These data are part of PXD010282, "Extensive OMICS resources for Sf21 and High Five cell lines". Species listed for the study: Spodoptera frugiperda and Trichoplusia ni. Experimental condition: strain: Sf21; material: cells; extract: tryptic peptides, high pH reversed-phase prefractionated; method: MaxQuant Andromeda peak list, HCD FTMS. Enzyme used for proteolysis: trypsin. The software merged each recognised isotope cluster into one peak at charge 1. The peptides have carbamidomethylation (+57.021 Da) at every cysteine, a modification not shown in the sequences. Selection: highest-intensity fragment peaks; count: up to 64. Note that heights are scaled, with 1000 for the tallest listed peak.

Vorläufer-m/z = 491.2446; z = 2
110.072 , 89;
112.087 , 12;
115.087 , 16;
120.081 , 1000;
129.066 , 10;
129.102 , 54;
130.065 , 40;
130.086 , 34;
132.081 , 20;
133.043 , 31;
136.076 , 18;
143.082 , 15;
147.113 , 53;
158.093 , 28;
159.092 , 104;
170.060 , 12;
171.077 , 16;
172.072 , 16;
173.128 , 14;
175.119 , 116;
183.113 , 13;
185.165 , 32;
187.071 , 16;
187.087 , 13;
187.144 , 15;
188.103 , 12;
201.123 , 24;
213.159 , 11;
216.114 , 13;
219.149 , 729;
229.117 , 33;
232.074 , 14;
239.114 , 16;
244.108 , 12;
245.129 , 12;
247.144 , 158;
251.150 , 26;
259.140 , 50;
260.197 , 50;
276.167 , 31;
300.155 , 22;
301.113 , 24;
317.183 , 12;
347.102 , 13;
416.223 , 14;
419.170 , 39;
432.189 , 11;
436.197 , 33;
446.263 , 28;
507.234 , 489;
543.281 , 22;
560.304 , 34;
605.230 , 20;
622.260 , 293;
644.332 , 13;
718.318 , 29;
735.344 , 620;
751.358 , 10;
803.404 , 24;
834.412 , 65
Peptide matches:
* FVLDACTR, firm
Molecular formula: C42H68N12O13S | Calculated monoisotopic mass: 980.4750 Da | Explained intensity: 82% | Bonds covered: 7 of 7 | Source protein: 1-acylglycerol-3-phosphate O-acyltransferase ABHD5 (LOC118265834, A0A9R0DQ66) | Organism: Spodoptera frugiperda
Ion assignments: 120.081 is Imm-F; 219.149 is a2; 735.344 is y6; 507.234 is y4; 622.260 is y5; 247.144 is b2; 175.119 is y1; 834.412 is y7; 259.140 is y2-17; 419.170 is y3-17; 229.117 is int LD; 436.197 is y3; 185.165 is int VL-28; 276.167 is y2; 133.043 is Imm-C(cam); 718.318 is y6-17; 158.093 is y1-17; 201.123 is int LD-28; 300.155 is int LDA; 605.230 is y5-17; 187.071 is int DA; 232.074 is int AC; 347.102 is int DAC; 112.087 is Imm-R-17; 213.159 is int VL